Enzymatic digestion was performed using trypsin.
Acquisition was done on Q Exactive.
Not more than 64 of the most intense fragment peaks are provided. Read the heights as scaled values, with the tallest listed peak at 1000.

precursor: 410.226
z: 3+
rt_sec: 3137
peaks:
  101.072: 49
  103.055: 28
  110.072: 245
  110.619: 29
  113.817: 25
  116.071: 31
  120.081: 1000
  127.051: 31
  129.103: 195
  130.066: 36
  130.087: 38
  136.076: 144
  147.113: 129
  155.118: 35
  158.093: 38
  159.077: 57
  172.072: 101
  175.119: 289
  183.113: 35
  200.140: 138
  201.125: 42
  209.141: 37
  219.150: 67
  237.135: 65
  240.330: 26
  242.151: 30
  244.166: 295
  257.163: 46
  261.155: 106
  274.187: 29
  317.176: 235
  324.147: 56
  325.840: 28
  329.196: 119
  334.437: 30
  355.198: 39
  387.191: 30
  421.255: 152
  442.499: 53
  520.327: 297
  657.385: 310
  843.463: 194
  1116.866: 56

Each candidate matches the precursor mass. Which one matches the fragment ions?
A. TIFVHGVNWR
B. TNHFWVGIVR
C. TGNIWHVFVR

Answer: C
Matched b and y ions by option: 1 for A, 2 for B and 8 for C.

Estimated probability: 0.99
Fragment assignments:
y1	175.119
y2	274.187
y3	421.255
y4	520.327
y5	657.385
y5(2+)	329.196
y6	843.463
b2	159.077
y1-NH3	158.093
y2-NH3	257.163
internal GN	172.072
internal HV-CO	209.141
internal HV	237.135
internal WH	324.147
Imm-H	110.072
Imm-F	120.081